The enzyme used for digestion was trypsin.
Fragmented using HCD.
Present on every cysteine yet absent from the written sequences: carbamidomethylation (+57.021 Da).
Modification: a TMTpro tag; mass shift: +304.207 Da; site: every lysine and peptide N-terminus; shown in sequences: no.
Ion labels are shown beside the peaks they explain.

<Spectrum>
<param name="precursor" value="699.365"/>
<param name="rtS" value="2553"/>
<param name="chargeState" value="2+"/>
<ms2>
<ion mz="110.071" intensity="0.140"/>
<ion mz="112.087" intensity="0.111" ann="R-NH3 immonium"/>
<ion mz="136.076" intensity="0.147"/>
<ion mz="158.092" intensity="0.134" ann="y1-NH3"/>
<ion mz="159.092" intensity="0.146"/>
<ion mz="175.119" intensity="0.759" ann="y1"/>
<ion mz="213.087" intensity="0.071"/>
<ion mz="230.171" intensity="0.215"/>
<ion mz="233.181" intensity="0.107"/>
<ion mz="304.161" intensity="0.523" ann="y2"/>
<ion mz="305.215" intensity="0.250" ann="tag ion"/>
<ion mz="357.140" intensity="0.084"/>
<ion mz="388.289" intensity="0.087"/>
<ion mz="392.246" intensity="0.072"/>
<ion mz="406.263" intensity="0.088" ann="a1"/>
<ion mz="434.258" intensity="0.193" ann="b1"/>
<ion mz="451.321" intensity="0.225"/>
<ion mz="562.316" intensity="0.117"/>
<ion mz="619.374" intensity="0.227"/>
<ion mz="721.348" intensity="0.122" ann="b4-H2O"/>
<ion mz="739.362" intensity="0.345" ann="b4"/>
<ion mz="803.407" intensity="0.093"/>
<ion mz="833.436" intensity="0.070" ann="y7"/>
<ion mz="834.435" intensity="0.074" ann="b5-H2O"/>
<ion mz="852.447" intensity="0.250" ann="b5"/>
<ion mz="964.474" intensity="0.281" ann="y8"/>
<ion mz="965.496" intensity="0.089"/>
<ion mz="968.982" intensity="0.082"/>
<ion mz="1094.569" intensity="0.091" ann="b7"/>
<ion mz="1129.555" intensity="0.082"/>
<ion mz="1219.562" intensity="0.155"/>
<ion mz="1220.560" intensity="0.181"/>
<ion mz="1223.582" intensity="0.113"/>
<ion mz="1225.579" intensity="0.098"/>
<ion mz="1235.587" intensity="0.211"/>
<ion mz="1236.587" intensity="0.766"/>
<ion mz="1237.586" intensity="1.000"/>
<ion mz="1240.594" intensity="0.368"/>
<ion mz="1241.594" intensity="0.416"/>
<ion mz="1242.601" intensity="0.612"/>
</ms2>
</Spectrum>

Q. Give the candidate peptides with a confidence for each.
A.
  EMSSILEER, probability 99%

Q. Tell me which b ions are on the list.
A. b1, b4, b5 and b7.